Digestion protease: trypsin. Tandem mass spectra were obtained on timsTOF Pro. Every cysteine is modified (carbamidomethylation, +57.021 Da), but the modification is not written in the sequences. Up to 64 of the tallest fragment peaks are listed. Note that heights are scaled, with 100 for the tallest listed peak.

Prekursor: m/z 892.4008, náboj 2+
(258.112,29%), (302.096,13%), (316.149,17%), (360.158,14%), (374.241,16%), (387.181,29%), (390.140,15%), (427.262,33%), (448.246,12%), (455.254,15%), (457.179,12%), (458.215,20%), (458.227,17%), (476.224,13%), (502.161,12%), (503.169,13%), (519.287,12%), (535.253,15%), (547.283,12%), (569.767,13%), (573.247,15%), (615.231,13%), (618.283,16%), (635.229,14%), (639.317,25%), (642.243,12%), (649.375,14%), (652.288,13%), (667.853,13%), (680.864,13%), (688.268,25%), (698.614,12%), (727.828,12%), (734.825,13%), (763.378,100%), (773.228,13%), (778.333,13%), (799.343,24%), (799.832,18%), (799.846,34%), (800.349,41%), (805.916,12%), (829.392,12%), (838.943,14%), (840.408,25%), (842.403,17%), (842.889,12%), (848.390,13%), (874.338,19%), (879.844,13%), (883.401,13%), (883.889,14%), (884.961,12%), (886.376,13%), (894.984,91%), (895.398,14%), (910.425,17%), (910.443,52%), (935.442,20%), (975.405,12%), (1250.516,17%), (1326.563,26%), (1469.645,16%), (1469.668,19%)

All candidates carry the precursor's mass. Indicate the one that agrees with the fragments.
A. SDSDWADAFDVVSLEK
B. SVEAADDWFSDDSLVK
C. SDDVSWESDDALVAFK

B (SVEAADDWFSDDSLVK). Tally of matched b and y ions: 0 for A, 10 for B and 0 for C.

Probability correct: 99%
Annotation: 302.096 [internal ADD] | 316.149 [b3] | 387.181 [b4] | 458.227 [b5] | 573.247 [b6] | 688.268 [b7] | 734.825 [y13(2+)] | 763.378 [y7] | 799.343 [y14(2+)] | 799.846 [y14(2+) iso1] | 800.349 [y14(2+) iso2] | 874.338 [b8] | 883.401 [parent-H2O(2+)] | 883.889 [parent-NH3(2+)] | 910.443 [y8] | 1326.563 [y11]